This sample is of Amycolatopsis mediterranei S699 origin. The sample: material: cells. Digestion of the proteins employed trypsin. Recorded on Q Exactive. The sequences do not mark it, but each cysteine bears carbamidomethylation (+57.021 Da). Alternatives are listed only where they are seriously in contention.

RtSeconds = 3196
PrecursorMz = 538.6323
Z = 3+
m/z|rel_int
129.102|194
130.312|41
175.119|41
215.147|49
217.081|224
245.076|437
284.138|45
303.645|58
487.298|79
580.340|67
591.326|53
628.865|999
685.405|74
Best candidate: DEIPWILRPAFTR
Posterior probability: 0.99
Calculated mass: 1612.8726 Da; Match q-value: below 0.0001; Protein's organism: Amycolatopsis mediterranei
Assigned peaks:
* 175.119 = y1
* 217.081 = a2
* 245.076 = b2
* 284.138 = internal-PW
* 487.298 = y8(2+)
* 580.340 = y9(2+)
* 591.326 = y5
* 628.865 = y10(2+)
* 685.405 = y11(2+)